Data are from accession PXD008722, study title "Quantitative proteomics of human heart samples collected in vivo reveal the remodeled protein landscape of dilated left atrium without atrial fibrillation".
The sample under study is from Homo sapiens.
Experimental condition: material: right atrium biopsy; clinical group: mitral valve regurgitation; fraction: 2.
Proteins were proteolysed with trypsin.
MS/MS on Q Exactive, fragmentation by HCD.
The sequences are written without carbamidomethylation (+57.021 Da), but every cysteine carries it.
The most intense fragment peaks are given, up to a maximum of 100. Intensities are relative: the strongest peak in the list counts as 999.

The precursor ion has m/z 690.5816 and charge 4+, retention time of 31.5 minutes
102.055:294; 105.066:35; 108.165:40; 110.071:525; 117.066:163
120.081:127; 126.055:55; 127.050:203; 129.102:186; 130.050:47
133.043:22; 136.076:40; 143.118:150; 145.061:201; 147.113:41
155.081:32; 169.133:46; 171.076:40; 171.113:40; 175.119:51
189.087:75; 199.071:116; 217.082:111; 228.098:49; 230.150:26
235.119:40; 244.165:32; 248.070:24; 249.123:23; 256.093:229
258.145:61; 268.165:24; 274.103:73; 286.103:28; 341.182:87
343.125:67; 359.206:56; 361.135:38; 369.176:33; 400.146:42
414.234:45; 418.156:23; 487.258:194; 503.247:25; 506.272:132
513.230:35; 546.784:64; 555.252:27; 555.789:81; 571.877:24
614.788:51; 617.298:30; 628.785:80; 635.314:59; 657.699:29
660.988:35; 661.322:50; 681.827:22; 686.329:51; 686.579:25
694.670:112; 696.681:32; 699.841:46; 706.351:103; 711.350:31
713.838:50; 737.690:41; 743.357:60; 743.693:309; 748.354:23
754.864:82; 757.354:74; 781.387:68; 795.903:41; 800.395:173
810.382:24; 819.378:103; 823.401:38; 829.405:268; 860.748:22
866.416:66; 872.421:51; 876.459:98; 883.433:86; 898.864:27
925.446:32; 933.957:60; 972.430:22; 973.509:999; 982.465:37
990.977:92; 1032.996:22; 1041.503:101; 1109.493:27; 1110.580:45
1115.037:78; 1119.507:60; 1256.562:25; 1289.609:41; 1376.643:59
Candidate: GSESGIFTNTKESSSHHPGIAEFPSR
How sure: secure
Chemical formula: C118H179N35O42
Intensity explained: 77%
Bond coverage: 20 of 25
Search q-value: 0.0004
Taxon: Homo sapiens
Order not shown by the fragments: G1-S2, S14-H16, G19-I20, P24-S25
Annotated peaks: y9 (973.509), imm. H (110.071), y20+++ (743.693), imm. E (102.055), y23+++ (829.405), b3-H2O (256.093), b2-H2O (127.050), b2 (145.061), y9++ (487.258), y22+++ (800.395), a2 (117.066), internal GI-CO (143.118), y4 (506.272), imm. F (120.081), internal SE-H2O (199.071), y19+++ (694.670), internal SE (217.082), y15++ (819.378), y6 (706.351), y19++ (1041.503), y8 (876.459), y18++ (990.977), y16++ (883.433), y14++ (754.864), y10++ (555.789), y20++ (1115.037), internal SE-CO (189.087), b3 (274.103), y21+++ (781.387), b4-H2O (343.125), y10-H2O++ (546.784), internal KE (258.145), y17++ (933.957), y5 (635.314), y3 (359.206), y24+++ (872.421), y1 (175.119), prec-NH3++++ (686.329), y18+++ iso1 (661.322), b5-H2O (400.146), internal HP (235.119), internal GI (171.113), b4 (361.135), y18-NH3++ (982.465), b6-H2O (513.230), y18+++ (660.988), internal PG (155.081), y17-NH3++ (925.446), y13++ (711.350), y5-H2O (617.298), internal TK (230.150), prec-NH3++++ iso1 (686.579), internal PGI (268.165), y15-H2O++ (810.382), b5 (418.156), internal FT (249.123), y19-NH3++ (1032.996)